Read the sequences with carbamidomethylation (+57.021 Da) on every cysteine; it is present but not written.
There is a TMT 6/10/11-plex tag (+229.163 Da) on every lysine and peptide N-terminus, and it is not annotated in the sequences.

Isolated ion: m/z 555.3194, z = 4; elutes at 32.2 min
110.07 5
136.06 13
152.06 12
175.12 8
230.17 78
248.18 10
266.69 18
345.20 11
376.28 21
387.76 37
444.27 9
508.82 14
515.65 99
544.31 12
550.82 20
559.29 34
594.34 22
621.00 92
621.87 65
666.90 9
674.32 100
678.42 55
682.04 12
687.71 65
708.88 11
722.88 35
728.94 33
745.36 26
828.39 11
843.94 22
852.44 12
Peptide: DVDDATLSRLELERK, probability 99%
Chemical formula: C89[13C]8H166N24[15N]2O32
Monoisotopic mass: 2217.2371 Da
Precursor mass error: +5.1 ppm
Bond coverage: 9 of 14
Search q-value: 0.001
Taxon: Homo sapiens
Neutral mass: 2217.248 Da
Labelled peaks:
376.28 y1
266.69 y2²⁺
387.76 y4²⁺
508.82 y6²⁺
515.65 y11³⁺
345.20 b1
444.27 b2
559.29 b3
674.32 b4
745.36 b5
722.88 b11²⁺
843.94 b13²⁺
621.87 y8-NH3²⁺
678.42 y9-NH3²⁺
728.94 y10-NH3²⁺
828.39 b6-H2O
550.82 prec-H2O⁴⁺
230.17 intact tag

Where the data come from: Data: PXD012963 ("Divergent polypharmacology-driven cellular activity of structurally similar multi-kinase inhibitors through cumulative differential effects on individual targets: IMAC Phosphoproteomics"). Sample origin: Homo sapiens. Sample conditions: strain: NCI-H1155; material: cells; health: lung cancer cell line; dose: 1 µM; time: 3 h; extract: IMAC phosphopeptide enrichment; tmt channels: DMSO vehicle, foretinib, cabozantinib (duplicates each). Enzyme: trypsin. The instrument in this experiment was Q Exactive.